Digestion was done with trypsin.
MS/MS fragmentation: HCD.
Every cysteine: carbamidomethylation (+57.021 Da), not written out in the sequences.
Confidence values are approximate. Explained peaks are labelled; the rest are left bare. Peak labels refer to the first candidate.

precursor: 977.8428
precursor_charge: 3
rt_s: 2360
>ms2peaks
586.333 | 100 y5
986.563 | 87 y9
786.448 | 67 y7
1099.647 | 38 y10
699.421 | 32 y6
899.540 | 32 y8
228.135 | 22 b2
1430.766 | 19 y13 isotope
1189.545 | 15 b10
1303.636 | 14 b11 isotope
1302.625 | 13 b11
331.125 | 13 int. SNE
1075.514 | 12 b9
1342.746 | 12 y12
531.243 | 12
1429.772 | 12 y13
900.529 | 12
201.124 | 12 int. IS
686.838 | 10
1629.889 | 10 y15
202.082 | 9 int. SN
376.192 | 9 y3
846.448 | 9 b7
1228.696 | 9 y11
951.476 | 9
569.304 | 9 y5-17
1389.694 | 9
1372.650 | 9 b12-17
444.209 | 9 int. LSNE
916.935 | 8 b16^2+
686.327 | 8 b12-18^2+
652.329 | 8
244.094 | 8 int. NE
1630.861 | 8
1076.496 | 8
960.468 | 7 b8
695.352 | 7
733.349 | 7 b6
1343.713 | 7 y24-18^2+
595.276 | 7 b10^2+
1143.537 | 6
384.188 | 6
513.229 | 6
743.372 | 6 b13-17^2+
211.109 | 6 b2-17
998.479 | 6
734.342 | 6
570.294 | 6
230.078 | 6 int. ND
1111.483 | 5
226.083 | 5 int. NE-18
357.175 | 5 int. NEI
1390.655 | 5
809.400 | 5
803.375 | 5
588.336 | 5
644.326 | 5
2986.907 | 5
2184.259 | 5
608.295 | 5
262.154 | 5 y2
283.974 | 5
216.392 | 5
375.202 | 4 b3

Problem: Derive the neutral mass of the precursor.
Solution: Applying (m/z − 1.00728) × 3 yields 2930.507 Da.

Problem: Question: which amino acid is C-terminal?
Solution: That is arginine (R).

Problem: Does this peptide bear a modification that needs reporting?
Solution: No modification to report.

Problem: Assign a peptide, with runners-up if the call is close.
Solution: INFDKDINDNISLSNEISLSLPINSR (0.99)

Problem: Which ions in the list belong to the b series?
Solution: b2, b3, b6, b7, b8, b9, b10, b11 and b16.

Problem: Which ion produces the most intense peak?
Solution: You are looking at y5 at m/z 586.333, which corresponds to the last 5 residues (PINSR), charge 1+.

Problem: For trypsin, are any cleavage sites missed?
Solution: The missed-cleavage count is 1, with no cut after K5.

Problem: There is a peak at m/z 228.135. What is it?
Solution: m/z 228.135 is assigned as b2, that is, the first 2 residues (IN), charge 1+.